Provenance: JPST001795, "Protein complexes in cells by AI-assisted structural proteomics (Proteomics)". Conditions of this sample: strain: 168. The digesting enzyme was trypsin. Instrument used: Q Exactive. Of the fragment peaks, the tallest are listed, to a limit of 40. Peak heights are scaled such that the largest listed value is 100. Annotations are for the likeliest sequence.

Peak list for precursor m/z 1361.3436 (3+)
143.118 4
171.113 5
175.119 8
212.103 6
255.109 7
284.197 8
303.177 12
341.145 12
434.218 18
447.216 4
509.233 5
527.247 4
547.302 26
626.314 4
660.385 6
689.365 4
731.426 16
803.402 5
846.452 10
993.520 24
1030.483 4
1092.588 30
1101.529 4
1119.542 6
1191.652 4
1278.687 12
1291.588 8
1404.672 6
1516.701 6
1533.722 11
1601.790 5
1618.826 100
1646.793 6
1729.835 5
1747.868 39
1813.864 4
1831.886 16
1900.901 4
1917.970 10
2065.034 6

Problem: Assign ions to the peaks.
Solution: 175.119 y1 +R; 303.177 y2 +Q; 434.218 y3 +M; 547.302 y4 +L; 660.385 y5 +I; 731.426 y6 +A; 846.452 y7 +D; 993.520 y8 +F; 1092.588 y9 +V; 1191.652 y10 +V; 1278.687 y11 +S; 1618.826 y14 +PNE; 1747.868 y15 +E; 1917.970 y17 +GI; 2065.034 y18 +F; 171.113 b2 +VA; 284.197 b3 +L; 689.365 b6 +YNQ; 803.402 b7 +N; 1119.542 b11; 1291.588 b13 +GD; 1404.672 b14 +I; 1533.722 b15 +E; 1646.793 b16 +L; 1831.886 b18 +NA; 1601.790 y14-NH3; 1030.483 b10-H2O; 1101.529 b11-H2O; 1516.701 b15-NH3; 1813.864 b18-H2O; 1900.901 b19-H2O; 143.118 a2; 212.103 internal PN; 341.145 internal EPN; 527.247 internal PNESV; 626.314 internal PNESVV

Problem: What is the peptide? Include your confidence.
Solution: VALYNQNGSTAGDIELNASVFGIEPNESVVFDAILMQR (high, 99%)

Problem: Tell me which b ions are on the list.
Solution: b2, b3, b6, b7, b11, b13, b14, b15, b16 and b18.

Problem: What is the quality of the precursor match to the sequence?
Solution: The theoretical m/z is 1361.3440, which gives an error of -0.3 ppm.

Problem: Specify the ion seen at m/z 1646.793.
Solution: m/z 1646.793: b16, the first 16 residues (VALYNQNGSTAGDIEL), charge 1+.

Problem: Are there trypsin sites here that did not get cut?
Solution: Missed sites: 0.